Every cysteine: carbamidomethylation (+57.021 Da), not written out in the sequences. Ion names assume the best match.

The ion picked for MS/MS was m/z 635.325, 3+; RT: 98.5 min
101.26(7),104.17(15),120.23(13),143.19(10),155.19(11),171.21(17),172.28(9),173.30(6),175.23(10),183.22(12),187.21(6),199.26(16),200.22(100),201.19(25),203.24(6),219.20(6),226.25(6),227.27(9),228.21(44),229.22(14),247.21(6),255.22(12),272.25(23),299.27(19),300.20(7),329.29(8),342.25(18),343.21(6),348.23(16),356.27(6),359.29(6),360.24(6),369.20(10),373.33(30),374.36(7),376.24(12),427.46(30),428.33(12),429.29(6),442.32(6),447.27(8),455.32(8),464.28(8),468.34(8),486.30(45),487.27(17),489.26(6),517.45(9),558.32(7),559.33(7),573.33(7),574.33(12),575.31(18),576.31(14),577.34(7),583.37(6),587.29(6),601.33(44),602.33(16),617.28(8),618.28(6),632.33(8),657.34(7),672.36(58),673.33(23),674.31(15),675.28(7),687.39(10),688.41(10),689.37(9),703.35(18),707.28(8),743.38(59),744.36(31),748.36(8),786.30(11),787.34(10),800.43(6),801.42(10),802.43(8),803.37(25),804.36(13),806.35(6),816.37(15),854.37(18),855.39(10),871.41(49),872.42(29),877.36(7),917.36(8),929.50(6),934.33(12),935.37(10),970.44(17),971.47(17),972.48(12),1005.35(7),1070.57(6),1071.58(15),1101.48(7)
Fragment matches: 175.23 y1, 272.25 y2, 373.33 y3, 187.21 y3 2+, 486.30 y4, 601.33 y5, 672.36 y6, 743.38 y7, 871.41 y8, 970.44 y9, 1101.48 y10, 228.21 b2, 299.27 b3, 575.31 b5, 934.33 b8, 517.45 b9 2+, 617.28 b11 2+, 356.27 y3-NH3, 583.37 y5-H2O, 558.32 b5-NH3, 657.34 b6-NH3, 917.36 b8-NH3, 200.22 a2, 803.37 b7 or y14 2+, 104.17 immonium M, 374.36 y3 isotope, 487.27 y4 isotope, 602.33 y5 isotope, 673.33 y6 isotope, 744.36 y7 isotope, 872.42 y8 isotope
Sequence: NIAEFVEMVQAADITPR - high, 99%
PTMs: none
Formula: C83H134N22O27S
Monoisotopic mass: 1902.9509 Da
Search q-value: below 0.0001
Protein's organism: Salmonella phage
Observed mass: 1902.953 Da

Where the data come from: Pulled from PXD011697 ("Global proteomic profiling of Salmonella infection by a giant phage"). organism=Salmonella phage SPN3US. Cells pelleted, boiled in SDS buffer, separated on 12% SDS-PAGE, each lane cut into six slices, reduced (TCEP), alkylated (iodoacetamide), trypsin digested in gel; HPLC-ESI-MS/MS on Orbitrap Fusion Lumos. Sample details: material: cells; medium: M9CA medium with glucose. Enzyme used for proteolysis: trypsin. Tandem mass spectra were obtained on Orbitrap Fusion Lumos. Fragments were measured at unit resolution, so match them within 0.5 m/z.